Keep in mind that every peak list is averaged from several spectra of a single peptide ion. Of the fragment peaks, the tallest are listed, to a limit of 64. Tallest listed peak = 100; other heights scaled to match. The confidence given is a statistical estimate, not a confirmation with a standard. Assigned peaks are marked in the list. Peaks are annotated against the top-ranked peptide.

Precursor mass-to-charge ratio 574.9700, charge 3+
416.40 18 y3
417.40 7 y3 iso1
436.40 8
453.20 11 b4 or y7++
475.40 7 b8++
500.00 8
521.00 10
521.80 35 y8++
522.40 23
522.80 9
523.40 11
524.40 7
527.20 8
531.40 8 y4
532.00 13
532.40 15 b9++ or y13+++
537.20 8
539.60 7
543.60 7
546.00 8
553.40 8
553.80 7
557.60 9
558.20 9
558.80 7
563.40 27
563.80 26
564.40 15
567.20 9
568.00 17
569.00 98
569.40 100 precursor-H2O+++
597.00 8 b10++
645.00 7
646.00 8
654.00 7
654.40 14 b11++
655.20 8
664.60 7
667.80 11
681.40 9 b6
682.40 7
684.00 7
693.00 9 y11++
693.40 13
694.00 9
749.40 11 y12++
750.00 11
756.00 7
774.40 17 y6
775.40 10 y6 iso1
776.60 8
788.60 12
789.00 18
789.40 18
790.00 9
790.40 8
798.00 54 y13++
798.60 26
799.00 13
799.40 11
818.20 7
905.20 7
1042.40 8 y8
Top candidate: KPLNIDHMNEDKLR [confident, 99%]
PTMs: none | Calculated monoisotopic mass: 1721.8883 Da | Bond coverage: 7 of 13 | Order not fixed by the main ion series: N4-D6, H7-M8, N9-E10, K12-R14

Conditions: Species of origin: Danio rerio. Tandem mass spectra were obtained by CID. Fragment m/z values are accurate only to about 0.5.